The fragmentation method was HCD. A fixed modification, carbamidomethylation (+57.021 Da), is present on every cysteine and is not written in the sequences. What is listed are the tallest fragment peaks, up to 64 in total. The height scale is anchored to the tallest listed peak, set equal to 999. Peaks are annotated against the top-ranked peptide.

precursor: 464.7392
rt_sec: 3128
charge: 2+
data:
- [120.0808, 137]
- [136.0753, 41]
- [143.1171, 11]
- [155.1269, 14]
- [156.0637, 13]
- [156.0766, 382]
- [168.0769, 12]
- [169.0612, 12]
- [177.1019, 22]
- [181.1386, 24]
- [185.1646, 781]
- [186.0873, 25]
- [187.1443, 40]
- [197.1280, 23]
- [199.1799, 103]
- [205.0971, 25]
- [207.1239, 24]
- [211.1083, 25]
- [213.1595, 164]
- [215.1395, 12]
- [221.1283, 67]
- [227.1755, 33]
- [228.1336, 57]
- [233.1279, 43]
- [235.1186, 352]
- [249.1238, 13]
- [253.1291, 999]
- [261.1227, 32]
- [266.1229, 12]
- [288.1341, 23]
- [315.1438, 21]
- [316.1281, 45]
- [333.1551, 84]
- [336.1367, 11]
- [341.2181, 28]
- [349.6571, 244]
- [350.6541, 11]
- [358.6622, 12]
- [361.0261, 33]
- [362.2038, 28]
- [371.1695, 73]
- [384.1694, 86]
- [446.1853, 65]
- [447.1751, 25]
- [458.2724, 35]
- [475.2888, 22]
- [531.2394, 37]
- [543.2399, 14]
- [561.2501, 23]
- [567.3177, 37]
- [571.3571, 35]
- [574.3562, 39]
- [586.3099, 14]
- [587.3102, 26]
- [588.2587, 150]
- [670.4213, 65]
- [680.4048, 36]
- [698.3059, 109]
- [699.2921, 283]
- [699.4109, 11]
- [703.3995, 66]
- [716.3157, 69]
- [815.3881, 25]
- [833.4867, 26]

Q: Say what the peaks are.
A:
m/z 120.0808: F immonium
m/z 156.0766: y1
m/z 177.1019: int(GF-28)
m/z 185.1646: a2
m/z 186.0873: int(QG)
m/z 205.0971: int(GF)
m/z 213.1595: b2
m/z 228.1336: int(VQ)
m/z 235.1186: y2-18
m/z 253.1291: y2
m/z 266.1229: y4(2+)
m/z 333.1551: int(QGF)
m/z 336.1367: int(GFM)
m/z 341.2181: b3
m/z 358.6622: y6(2+)
m/z 384.1694: y3
m/z 531.2394: y4
m/z 588.2587: y5
m/z 699.2921: y6-17
m/z 716.3157: y6
m/z 815.3881: y7

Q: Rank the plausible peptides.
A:
1. LVQGFMPH | 99%

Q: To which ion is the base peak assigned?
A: The signal at m/z 253.1291 corresponds to y2, namely the last 2 residues (PH), charge 1+.

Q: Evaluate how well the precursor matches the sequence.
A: Compared with the calculated m/z (464.7391), the error amounts to +0.2 ppm.